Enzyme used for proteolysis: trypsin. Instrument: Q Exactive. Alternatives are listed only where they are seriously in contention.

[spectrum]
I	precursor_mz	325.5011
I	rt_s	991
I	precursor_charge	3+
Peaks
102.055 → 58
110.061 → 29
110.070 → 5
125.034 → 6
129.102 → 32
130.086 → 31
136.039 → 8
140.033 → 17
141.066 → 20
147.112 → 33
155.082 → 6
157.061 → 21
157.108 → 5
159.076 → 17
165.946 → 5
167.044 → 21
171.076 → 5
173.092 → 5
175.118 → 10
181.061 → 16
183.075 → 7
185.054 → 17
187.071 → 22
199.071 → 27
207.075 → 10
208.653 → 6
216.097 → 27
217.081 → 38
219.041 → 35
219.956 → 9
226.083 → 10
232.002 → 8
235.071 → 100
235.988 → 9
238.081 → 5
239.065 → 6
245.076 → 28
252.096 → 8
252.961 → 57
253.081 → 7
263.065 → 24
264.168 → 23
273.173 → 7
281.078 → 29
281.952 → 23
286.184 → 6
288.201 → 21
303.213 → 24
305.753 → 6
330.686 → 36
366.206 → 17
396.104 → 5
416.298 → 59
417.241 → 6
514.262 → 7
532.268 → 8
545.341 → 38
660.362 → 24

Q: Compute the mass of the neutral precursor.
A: Neutral mass: 973.481 Da; formula: (m/z − 1.00728) × 3.

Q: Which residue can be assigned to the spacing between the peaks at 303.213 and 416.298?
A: The interval measures 113.085 and matches leucine or isoleucine (L/I), residue mass 113.084.

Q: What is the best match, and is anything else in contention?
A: NEADELRK (prob. 0.99)

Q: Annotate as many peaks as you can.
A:
imm(E)	102.06
y1-H2O	129.10
y1-NH3	130.09
y1	147.11
y3^2+	208.65
a2	216.10
b2-H2O	226.08
y4-H2O^2+	264.17
y4^2+	273.17
y2-NH3	286.18
y2	303.21
y5^2+	330.69
y6^2+	366.21
y3	416.30
internal DELR	514.26
y4	545.34
y5	660.36

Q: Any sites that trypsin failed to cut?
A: 1, namely after R7.

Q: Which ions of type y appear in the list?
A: y1, y2, y3, y4, y5 and y6.

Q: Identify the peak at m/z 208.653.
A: Identity of m/z 208.653: y3^2+ - the last 3 residues (LRK), charge 2+.

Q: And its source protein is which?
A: Apolipoprotein L1 (APOL1, O14791), residues 106 to 113.